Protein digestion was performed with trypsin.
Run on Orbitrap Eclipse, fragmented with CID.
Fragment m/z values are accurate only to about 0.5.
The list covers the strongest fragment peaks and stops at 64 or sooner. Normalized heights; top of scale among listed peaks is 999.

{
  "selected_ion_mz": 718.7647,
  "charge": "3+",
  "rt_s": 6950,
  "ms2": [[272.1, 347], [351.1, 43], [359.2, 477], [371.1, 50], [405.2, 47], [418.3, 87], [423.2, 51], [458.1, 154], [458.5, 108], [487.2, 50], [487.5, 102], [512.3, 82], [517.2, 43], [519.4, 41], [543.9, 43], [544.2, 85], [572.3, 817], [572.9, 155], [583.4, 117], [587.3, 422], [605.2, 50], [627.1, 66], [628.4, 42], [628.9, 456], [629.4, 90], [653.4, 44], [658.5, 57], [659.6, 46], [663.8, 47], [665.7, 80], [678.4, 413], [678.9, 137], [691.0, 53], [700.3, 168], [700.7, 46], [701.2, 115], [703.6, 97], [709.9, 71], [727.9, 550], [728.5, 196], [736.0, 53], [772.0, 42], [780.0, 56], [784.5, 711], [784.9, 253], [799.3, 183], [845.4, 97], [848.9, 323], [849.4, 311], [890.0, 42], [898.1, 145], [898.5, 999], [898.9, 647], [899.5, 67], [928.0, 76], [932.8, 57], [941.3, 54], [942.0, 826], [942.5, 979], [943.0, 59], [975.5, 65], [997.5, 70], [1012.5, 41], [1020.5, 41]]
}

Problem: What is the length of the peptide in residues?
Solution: Number of residues: 19.

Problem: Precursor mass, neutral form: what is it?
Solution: The m/z less the proton mass (1.00728), all multiplied by 3, is 2153.272 Da.

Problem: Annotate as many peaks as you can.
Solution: 272.1: y2; 359.2: y3; 458.1: y4; 587.3: y5; 700.3: y6; 799.3: y7; 898.5: y8; 691.0: y14++; 418.3: b1; 845.4: b6; 487.5: b8++; 544.2: b9++; 572.3: b10++; 628.9: b11++; 678.4: b12++; 727.9: b13++; 784.5: b14++; 848.9: b15++; 898.9: b16++; 942.5: b17++

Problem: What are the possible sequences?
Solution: [TMTpro]-LADAVAAGLGLVVLEVSPR (0.99)

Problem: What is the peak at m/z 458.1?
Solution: The ion y4 gives the peak at m/z 458.1; it corresponds to the last 4 residues (VSPR), charge 1+.

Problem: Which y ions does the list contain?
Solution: y2, y3, y4, y5, y6, y7, y8 and y14.

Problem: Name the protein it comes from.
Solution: Uncharacterized protein (KY5_1144c, A0A291Q3H6), residues 70 to 88.